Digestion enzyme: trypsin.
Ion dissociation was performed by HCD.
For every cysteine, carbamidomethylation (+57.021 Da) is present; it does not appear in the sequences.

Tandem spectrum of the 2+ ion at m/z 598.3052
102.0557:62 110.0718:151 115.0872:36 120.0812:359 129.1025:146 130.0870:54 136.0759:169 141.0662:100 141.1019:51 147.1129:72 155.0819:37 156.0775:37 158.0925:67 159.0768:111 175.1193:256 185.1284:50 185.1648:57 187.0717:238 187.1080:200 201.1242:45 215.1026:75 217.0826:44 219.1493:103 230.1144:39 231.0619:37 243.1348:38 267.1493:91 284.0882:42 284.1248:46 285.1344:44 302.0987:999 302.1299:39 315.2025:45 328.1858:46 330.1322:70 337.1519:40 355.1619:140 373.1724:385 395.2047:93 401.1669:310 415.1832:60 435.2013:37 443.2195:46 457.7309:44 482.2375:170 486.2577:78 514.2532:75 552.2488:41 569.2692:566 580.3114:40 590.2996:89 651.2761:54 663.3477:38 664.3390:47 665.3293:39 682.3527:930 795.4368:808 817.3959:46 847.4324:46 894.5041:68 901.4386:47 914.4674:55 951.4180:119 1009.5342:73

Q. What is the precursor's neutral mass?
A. Result 1194.596 Da; calc: (m/z − 1.00728) × 2.

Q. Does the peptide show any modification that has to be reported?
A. No reportable modification.

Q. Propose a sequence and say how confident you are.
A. ADDVILSSGYR
Confidence: 95%

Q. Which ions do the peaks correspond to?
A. 136.0759 immonium Y | 158.0925 y1-NH3 | 159.0768 a2 | 175.1193 y1 | 187.0717 b2 | 187.1080 internal DV-CO | 201.1242 internal LS | 215.1026 internal DV | 231.0619 internal DD | 284.0882 b3-H2O | 285.1344 y5(2+) | 302.0987 b3 | 328.1858 internal DVI | 330.1322 internal DDV | 373.1724 a4 | 395.2047 y3 | 401.1669 b4 | 482.2375 y4 | 486.2577 a5 | 514.2532 b5 | 569.2692 y5 | 664.3390 y6-H2O | 665.3293 y6-NH3 | 682.3527 y6 | 795.4368 y7 | 894.5041 y8 | 1009.5342 y9